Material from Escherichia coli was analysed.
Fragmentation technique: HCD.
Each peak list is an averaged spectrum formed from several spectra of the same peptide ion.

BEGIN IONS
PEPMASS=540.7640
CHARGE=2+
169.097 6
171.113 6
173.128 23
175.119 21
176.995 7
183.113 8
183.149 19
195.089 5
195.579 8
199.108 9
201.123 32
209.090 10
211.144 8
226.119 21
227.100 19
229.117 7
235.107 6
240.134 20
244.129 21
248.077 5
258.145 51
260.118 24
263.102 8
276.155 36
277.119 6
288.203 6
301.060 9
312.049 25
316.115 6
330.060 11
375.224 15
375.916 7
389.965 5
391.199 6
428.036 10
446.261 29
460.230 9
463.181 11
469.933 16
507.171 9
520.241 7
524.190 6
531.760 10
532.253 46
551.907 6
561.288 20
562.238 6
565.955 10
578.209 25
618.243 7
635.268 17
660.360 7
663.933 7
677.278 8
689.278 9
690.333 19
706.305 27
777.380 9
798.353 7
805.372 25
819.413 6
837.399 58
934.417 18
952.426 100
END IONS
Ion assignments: [(276.155, "y2 +EK"), (375.224, "y3 +V"), (446.261, "y4 +A"), (561.288, "y5 +D"), (690.333, "y6 +E"), (837.399, "y7 +F"), (952.426, "y8 +D"), (244.129, "b2 +KD"), (391.199, "b3 +F"), (520.241, "b4 +E"), (635.268, "b5 +D"), (706.305, "b6 +A"), (805.372, "b7 +V"), (934.417, "b8 +E"), (258.145, "y2-H2O"), (226.119, "b2-H2O"), (227.100, "b2-NH3"), (618.243, "b5-NH3"), (689.278, "b6-NH3"), (777.380, "a7"), (531.760, "precursor-H2O++"), (532.253, "precursor-NH3++"), (171.113, "internal AV"), (201.123, "internal VE-CO"), (229.117, "internal VE"), (235.107, "internal DF-CO"), (263.102, "internal DF"), (277.119, "internal FE"), (316.115, "internal EDA"), (463.181, "internal FEDA"), (507.171, "internal DFED")]
Possible sequences:
1) KDFEDAVEK (confident, 99%)
Modified residues: none
Intensity explained: 65%
Bonds covered: 8 of 8
Protein match: Bifunctional aldehyde-alcohol dehydrogenase AdhE (adhE, P0A9Q7)
Protein positions: 347-355
Order taken from the database: none